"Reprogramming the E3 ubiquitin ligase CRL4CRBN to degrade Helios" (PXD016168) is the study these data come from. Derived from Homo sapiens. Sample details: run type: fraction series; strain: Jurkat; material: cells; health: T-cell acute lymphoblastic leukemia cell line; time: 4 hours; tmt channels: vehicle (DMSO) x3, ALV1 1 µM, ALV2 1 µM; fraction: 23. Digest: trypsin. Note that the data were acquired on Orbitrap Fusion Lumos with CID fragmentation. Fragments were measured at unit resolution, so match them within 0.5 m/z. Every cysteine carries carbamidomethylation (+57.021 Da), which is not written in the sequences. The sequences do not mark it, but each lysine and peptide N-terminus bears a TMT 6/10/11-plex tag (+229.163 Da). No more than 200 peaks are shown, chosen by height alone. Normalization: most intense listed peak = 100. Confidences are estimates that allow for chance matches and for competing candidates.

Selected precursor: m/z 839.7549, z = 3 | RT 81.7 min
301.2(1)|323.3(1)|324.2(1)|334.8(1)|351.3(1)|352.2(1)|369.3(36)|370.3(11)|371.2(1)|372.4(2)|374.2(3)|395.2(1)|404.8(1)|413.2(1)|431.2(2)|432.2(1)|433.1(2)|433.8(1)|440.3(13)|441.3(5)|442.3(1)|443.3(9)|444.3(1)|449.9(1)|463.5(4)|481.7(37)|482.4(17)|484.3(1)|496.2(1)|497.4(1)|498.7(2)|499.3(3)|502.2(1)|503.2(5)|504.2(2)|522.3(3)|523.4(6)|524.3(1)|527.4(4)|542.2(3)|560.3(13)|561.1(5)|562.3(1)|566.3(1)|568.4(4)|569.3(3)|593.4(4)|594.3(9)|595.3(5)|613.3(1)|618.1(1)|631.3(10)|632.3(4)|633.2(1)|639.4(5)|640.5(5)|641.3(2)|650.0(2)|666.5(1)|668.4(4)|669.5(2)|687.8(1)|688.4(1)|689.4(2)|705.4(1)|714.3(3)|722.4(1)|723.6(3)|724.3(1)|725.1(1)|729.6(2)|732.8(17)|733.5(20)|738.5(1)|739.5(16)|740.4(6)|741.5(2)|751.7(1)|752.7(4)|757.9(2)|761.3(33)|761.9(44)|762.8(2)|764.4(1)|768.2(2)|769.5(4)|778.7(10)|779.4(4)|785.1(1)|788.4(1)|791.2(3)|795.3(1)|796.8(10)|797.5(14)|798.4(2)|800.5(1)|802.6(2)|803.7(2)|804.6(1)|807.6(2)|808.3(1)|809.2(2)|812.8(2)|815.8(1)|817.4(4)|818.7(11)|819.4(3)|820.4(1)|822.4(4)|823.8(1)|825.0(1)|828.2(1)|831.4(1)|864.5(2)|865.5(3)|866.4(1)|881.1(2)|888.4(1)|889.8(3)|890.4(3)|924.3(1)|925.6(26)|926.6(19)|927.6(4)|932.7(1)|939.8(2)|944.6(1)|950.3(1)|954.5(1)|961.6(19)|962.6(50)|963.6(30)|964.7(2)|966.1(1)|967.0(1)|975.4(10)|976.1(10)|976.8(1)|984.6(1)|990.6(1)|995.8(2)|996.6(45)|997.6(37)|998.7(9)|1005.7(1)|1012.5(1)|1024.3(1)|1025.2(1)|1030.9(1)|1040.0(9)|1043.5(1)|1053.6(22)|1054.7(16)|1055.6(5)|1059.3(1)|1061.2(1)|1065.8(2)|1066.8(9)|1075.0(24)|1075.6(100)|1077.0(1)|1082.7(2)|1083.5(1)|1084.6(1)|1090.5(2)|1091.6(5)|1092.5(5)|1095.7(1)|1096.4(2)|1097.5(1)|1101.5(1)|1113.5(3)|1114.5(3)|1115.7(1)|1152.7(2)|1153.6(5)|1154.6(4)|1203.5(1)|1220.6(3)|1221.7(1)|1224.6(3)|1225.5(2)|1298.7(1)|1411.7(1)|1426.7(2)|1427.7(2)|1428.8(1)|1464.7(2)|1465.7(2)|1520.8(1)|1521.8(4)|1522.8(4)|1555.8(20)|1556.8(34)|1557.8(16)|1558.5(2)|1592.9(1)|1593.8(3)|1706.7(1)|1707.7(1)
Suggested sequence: AAAPQAWAGPM[+15.9949]EEPPQ[+0.9840]AQAPPR
Confidence in the match: 0.80
Other possibilities: AAAPQAWAGPM[+15.9949]EEPPQAQ[+0.9840]APPR 0.15
The site of the modification is ambiguous.
Protein: Drebrin (DBN1, Q16643) | Organism: Homo sapiens
Labelled peaks for the leading candidate: y9 = 962.6 | b8 = 996.6 | y9²⁺ = 481.7 | y3 = 369.3 | y14²⁺ = 761.3 | y9 M+1 = 963.6 | b7 or y17²⁺ = 925.6 | b19²⁺ = 1075.0 | b9 = 1053.6 | b13 = 1555.8 | y13²⁺ = 732.8 | b6 = 739.5 | b9 M+1 = 1054.7 | y4 = 440.3 | y3 M+1 = 370.3 | b17²⁺ = 975.4 | b13²⁺ = 778.7 | y15²⁺ = 796.8 | b18²⁺ = 1040.0 | b3 = 443.3 | b6 M+1 = 740.4 | y10 = 1091.6 | y4 M+1 = 441.3 | y6 = 639.4 | y14 = 1521.8 | y14 M+1 = 1522.8 | b5 = 668.4 | y5 = 568.4 | b13-H2O²⁺ = 769.5 | y8 = 865.5 | b4-H2O = 522.3 | y11 = 1220.6 | b5 M+1 = 669.5 | b3 M+1 = 444.3 | y11 M+1 = 1221.7 | y8 M+1 = 866.4